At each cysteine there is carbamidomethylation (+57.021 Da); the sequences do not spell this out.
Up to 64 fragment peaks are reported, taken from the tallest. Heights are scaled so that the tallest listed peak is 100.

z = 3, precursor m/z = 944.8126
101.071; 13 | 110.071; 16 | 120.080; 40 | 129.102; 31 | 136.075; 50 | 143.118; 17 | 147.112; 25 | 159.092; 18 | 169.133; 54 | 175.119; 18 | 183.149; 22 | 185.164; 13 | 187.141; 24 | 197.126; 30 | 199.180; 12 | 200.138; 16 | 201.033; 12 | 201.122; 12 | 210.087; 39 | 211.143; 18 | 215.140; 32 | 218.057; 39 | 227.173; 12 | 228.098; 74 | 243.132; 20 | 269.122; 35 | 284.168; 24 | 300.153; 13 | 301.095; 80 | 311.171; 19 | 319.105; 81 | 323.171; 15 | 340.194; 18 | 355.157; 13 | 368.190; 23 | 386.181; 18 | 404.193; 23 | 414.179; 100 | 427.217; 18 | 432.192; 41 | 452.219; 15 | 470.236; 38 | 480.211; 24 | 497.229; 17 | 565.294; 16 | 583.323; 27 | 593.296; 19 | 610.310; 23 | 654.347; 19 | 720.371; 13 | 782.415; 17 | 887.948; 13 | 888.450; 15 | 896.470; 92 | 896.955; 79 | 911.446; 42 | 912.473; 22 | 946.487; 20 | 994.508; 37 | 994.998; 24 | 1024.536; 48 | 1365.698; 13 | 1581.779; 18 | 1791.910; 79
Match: GCTIIEGNPVPLTDNNIIEQALGEHK
Certainty: 99%
Mods: only the fixed ones; Matched intensity: 68%; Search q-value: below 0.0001; Neutral mass: 2831.416 Da; Order not fixed by the main ion series: G1-C2, I5-N8, P9-V10, P11-D14, N16-I17, G23-E24
Peak assignments: 147.112 (y1), 284.168 (y2), 470.236 (y4), 583.323 (y5), 654.347 (y6), 782.415 (y7), 911.446 (y8), 1024.536 (y9), 1365.698 (y12), 1791.910 (y16), 896.470 (y16^2), 994.508 (y18^2), 218.057 (b2), 319.105 (b3), 432.192 (b4), 1581.779 (b15), 129.102 (y1-18), 452.219 (y4-18), 565.294 (y5-18), 887.948 (y16-17^2), 301.095 (b3-18), 414.179 (b4-18), 404.193 (a4), 169.133 (int(PV-28)), 183.149 (int(PL-28)), 187.141 (int(TI-28)), 197.126 (int(PV)), 199.180 (int(II-28)), 211.143 (int(PL)), 215.140 (int(TI)), 227.173 (int(II)), 243.132 (int(IE)), 269.122 (int(GNP)), 300.153 (int(IEG)), 311.171 (int(NPV)), 368.190 (int(GNPV)), 427.217 (int(PLTD)), 101.071 (imm Q), 110.071 (imm H), 888.450 (y16-17^2 isotope)

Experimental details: The sample comes from Arabidopsis thaliana. The study asks how heat stress changes the nuclear proteome of Arabidopsis seedlings. Nuclei were isolated from 15-day-old Col-0 seedlings at 22 °C, after 37 °C for 4 h or 24 h, and after 24 h recovery at 22 °C, with three biological replicates each, and analysed by label-free quantification. Experimental condition: strain: Col-0; material: seedling nuclei; time: 15-day-old seedlings; medium: MS medium with 1% sucrose; extract: nuclear protein extract. The proteins had been digested by trypsin. Spectrometer: Q Exactive Plus.